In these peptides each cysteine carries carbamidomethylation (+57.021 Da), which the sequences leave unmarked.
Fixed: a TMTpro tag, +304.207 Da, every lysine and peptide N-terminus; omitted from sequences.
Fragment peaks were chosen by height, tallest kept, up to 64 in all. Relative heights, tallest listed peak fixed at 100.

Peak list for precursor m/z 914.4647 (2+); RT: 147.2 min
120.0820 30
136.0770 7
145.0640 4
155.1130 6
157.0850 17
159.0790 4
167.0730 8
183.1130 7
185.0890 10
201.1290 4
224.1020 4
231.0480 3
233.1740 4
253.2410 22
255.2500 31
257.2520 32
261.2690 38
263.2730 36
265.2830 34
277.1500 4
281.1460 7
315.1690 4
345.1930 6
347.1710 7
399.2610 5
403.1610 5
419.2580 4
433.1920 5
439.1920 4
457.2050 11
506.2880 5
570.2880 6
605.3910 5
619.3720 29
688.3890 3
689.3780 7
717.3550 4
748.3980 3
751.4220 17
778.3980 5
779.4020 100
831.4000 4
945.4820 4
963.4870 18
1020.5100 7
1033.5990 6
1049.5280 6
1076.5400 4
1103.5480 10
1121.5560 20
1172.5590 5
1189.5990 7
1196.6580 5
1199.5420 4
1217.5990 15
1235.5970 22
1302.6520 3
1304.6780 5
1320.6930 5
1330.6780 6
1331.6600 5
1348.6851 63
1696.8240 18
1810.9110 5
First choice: NSLCPSGTNIFNSL
Est. probability: 99%
Competing matches: none in contention
PTMs: only the fixed ones; Chemical formula: C72[13C]7H127N19[15N]2O26S; Monoisotopic mass: 1826.9157 Da; Error: -0.5 ppm; Matched intensity: 49%; Backbone bonds with an ion: 10 of 13; Organism: Cricetulus griseus; Specificity: one end was not made by the enzyme
Peak labels: 779.4020 (b4); 1348.6851 (b10); 120.0820 (imm F); 619.3720 (b3); 1235.5970 (b9); 1121.5560 (b8); 963.4870 (b6); 1696.8240 (b13); 1217.5990 (b9-H2O); 457.2050 (internal PSGTN); 1103.5480 (b8-H2O); 1020.5100 (b7); 570.2880 (internal PSGTNI); 1330.6780 (b10-H2O); 1049.5280 (y10); 506.2880 (b2); 1331.6600 (b10-NH3); 1320.6930 (a10); 419.2580 (b1); 945.4820 (b6-H2O); 315.1690 (y3-H2O)

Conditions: The specimen is from Cricetulus griseus. Sample details: run type: fraction series; strain: CHO-K1 GS; material: cells; extract: tryptic peptides, high pH reversed-phase fraction; fraction: fraction 3. Enzyme used for proteolysis: trypsin. Acquisition was done on timsTOF Pro.